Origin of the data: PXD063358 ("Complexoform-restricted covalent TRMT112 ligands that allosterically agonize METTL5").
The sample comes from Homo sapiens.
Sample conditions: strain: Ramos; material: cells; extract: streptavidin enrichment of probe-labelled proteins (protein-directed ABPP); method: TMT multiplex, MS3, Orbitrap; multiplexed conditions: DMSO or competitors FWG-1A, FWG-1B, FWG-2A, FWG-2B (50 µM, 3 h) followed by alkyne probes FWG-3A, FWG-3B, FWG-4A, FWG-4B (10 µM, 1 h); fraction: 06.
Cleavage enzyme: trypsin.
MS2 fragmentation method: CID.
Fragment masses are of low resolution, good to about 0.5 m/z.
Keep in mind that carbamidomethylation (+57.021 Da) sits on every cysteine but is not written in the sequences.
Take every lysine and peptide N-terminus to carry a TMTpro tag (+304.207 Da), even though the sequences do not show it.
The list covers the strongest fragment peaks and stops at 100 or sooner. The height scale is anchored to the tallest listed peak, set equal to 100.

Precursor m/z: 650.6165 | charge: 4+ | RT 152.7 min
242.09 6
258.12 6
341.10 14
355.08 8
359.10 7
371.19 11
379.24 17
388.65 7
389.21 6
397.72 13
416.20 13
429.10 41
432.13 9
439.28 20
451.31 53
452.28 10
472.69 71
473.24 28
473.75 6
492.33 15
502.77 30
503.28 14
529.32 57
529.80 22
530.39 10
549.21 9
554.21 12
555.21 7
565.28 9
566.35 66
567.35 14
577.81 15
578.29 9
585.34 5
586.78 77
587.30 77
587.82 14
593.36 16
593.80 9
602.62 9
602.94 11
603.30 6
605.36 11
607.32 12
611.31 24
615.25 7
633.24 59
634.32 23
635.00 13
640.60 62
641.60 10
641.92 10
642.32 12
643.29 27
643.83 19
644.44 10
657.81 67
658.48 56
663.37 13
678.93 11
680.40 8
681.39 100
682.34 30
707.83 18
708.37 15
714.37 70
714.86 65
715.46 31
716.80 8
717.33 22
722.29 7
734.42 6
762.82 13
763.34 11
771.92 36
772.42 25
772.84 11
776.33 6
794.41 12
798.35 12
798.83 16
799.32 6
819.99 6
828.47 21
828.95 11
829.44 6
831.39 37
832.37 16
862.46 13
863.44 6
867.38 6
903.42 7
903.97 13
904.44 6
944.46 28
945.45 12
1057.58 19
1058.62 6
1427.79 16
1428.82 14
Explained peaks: 451.31 y1 +K, 566.35 y2 +D, 681.39 y3 +D, 794.41 y4 +L, 397.72 y4++, 502.77 y6++ +PL, 587.30 y8++ +PA, 643.29 y9++ +L, 707.83 y10++ +E, 771.92 y11++ +Q, 828.47 y12++ +L, 549.21 b2 +ED, 717.33 b4 +PA, 831.39 b5 +N, 944.46 b6 +I, 1057.58 b7 +L, 529.32 b7++, 657.81 b9++ +QE, 1427.79 b10 +L, 714.37 b10++, 798.35 b12++ +PA, 903.97 b14++ +PL, 663.37 y3-H2O, 452.28 y1 M+1, 567.35 y2 M+1, 682.34 y3 M+1, 832.37 b5 M+1, 945.45 b6 M+1, 1428.82 b10 M+1
Candidate: EDPANILQELPAPLLDDK 0.99
Mods: only the fixed ones | Chemical formula: C104[13C]14H193N23[15N]4O37 | Error: -1.3 ppm | Explained intensity: 44% | Cleavages seen: 13 of 17 | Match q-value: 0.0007 | Source protein: Elongator complex protein 4 (ELP4, Q96EB1) | Position in protein: 120-137 | Species: Homo sapiens | Order taken from the database: E1-D2, P3-A4, P11-A12, P13-L14